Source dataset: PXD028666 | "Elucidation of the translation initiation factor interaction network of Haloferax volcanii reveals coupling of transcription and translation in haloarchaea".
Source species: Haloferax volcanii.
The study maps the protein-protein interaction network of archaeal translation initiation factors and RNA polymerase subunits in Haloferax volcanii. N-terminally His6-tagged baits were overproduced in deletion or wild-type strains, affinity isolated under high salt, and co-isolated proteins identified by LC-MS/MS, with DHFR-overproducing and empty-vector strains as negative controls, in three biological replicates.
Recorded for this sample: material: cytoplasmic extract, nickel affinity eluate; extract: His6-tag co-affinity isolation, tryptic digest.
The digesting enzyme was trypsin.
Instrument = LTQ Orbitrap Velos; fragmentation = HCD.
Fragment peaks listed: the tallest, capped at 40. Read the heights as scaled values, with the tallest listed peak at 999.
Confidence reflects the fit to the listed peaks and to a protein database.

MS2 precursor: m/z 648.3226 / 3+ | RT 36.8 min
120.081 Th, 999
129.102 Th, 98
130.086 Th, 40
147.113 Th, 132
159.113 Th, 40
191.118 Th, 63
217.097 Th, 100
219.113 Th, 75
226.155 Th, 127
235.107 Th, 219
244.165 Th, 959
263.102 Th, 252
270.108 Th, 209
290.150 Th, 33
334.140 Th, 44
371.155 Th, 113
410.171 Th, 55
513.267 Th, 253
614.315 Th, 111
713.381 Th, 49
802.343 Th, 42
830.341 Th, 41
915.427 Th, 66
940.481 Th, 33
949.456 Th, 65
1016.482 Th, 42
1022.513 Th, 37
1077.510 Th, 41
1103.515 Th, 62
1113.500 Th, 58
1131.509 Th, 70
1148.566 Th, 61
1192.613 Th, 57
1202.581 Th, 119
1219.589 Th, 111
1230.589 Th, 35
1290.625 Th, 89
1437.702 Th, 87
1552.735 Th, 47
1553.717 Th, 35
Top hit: none found
Neutral mass: 1941.946 Da